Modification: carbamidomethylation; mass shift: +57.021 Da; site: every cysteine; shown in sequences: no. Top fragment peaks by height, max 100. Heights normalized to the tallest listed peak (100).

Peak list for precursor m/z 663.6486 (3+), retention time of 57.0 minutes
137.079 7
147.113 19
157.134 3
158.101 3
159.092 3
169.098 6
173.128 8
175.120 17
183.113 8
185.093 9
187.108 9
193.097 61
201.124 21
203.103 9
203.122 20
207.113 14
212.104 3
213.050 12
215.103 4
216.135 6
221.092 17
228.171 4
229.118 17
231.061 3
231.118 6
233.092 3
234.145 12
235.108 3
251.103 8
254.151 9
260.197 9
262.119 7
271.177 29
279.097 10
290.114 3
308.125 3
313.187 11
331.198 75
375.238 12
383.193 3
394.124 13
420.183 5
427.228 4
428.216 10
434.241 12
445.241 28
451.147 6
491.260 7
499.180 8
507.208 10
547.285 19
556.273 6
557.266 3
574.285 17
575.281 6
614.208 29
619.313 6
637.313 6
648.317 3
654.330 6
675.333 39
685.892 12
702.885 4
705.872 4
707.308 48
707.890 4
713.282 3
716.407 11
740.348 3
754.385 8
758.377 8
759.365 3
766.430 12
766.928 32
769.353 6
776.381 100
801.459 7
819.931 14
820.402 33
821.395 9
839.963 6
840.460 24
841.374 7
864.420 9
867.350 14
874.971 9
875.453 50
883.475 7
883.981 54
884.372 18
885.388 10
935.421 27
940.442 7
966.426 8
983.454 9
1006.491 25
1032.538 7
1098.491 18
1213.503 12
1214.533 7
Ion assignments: y1 = 147.113 | y2 = 234.145 | y3 = 331.198 | y4 = 445.241 | y5 = 574.285 | y6 = 675.333 | y7 = 776.381 | y8 = 875.453 | y9 = 1006.491 | b2 = 271.177 | b3 = 434.241 | b4 = 491.260 | b5 = 654.330 | b6 = 769.353 | b8 = 983.454 | y2-H2O = 216.135 | y3-H2O = 313.187 | y4-H2O = 427.228 | y4-NH3 = 428.216 | y5-H2O = 556.273 | y7-H2O = 758.377 | b2-NH3 = 254.151 | b7-NH3 = 867.350 | b8-NH3 = 966.426 | internal-YDD = 394.124 | internal-GYDD = 451.147 | internal-YGYD = 499.180
Likeliest peptide: VK[Carbamyl]YGYDDVMVTTENPSK
ID confidence: moderate
Other contenders: [Carbamyl]-VKYGYDDVMVTTENPSK (very low)
Taxon: Dreissena polymorpha

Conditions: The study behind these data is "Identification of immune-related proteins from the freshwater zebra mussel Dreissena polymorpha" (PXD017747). The specimen is from Dreissena polymorpha. Protein cleavage by trypsin. What were the spectra measured on? Q Exactive HF.